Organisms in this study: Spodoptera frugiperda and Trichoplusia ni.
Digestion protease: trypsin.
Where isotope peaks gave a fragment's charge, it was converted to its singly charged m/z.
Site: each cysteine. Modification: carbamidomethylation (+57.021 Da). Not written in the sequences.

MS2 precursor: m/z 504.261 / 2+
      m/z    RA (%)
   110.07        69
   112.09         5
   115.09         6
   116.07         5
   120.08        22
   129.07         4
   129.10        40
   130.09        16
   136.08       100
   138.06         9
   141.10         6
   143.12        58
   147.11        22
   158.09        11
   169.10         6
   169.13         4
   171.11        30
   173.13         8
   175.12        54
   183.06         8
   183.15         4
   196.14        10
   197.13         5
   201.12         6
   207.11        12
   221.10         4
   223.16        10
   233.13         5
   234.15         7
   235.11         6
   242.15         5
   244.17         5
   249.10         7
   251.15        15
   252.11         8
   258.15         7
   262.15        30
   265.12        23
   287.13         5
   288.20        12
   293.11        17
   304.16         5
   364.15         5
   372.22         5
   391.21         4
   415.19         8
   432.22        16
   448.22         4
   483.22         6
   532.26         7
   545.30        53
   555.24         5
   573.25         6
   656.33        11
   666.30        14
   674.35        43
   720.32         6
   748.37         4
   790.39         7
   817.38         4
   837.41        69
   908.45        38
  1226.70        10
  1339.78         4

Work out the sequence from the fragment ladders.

The precursor is at m/z 504.261, its charge is 2+, and its neutral mass is 1006.507 Da.

y series, read from the C-terminus, beginning at water plus a proton (19.018):
y1 175.12: +156.10 = R
y2 304.16: +129.04 = E
y3 432.22: +128.06 = Q
y4 545.30: +113.08 = L/I
y5 674.35: +129.05 = E
y6 837.41: +163.06 = Y
y7 908.45: +71.04 = A
Intact peptide (MH+) less the final y ion: 99.06 = V

The matched peptide reads VAYEIQER and has a calculated mass of 1006.508 Da. The steps do not tell L from I, so the letters chosen there are not shown by the ladders.

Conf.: near certain
What each peak is: 112.09 R-NH3 immonium, 136.08 Y immonium, 143.12 a2, 158.09 y1-NH3, 171.11 b2, 175.12 y1, 207.11 int(AY-CO), 235.11 int(AY), 242.15 int(IQ), 265.12 int(YE-CO), 287.13 y2-NH3, 293.11 int(YE), 304.16 y2, 364.15 int(AYE), 415.19 y3-NH3, 432.22 y3, 545.30 y4, 656.33 y5-H2O, 674.35 y5, 837.41 y6, 908.45 y7